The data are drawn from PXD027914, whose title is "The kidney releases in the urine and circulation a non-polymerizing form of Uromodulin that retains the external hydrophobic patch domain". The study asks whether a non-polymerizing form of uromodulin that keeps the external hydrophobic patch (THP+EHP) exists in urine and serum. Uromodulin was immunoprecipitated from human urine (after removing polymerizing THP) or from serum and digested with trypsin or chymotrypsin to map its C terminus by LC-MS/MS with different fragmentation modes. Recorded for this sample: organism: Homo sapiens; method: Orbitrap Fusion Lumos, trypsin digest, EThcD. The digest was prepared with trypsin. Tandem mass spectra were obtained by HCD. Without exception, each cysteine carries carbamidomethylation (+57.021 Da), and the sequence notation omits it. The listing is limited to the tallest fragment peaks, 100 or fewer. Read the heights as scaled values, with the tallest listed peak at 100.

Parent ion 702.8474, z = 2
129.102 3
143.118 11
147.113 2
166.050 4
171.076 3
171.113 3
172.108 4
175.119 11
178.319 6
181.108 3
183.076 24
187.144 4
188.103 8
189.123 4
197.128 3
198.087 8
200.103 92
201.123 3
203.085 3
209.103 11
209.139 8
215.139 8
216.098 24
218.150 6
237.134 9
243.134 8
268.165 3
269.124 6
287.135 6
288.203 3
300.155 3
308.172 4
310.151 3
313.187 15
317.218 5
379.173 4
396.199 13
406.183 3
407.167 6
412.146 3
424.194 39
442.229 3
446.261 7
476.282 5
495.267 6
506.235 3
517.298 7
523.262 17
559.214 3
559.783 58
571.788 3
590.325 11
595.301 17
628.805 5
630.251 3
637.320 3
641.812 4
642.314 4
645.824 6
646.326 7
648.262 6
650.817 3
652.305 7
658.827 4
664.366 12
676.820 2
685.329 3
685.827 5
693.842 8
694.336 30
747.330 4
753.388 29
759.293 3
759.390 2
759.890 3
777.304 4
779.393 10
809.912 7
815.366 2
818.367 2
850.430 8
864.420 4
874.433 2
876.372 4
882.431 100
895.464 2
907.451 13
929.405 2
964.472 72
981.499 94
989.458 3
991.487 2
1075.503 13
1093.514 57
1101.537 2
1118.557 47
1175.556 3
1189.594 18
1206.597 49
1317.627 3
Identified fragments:
m/z 175.119: y1 +R
m/z 288.203: y2 +I
m/z 476.282: y4 +ST
m/z 590.325: y5 +N
m/z 753.388: y6 +Y
m/z 882.431: y7 +E
m/z 981.499: y8 +V
m/z 1118.557: y9 +H
m/z 559.783: y9++
m/z 1189.594: y10 +A
m/z 595.301: y10++
m/z 645.824: y11++ +T
m/z 216.098: b2 +NT
m/z 287.135: b3 +A
m/z 424.194: b4 +H
m/z 523.262: b5 +V
m/z 652.305: b6 +E
m/z 815.366: b7 +Y
m/z 929.405: b8 +N
m/z 864.420: y7-H2O
m/z 964.472: y8-NH3
m/z 1101.537: y9-NH3
m/z 198.087: b2-H2O
m/z 269.124: b3-H2O
m/z 406.183: b4-H2O
m/z 407.167: b4-NH3
m/z 506.235: b5-NH3
m/z 188.103: a2
m/z 396.199: a4
m/z 495.267: a5
m/z 693.842: precursor-H2O++
m/z 694.336: precursor-NH3++
m/z 181.108: int AH-CO
m/z 187.144: int TI-CO
m/z 197.128: int TI-H2O
m/z 209.103: int AH
m/z 209.139: int HV-CO
m/z 215.139: int TI
m/z 237.134: int HV
m/z 308.172: int AHV
m/z 310.151: int TAH
m/z 646.326: y11++ 13C
Candidate: NTAHVEYNSTIR (99%)
Modifications: none
Calculated mass: 1403.6793 Da
Precursor mass error: +0.6 ppm
Matched intensity: 60%
Cleavages seen: 10 of 11
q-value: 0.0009
Observed mass: 1403.680 Da
Peptide ends: one end was not made by the enzyme
Stretches of unproven order: S9-T10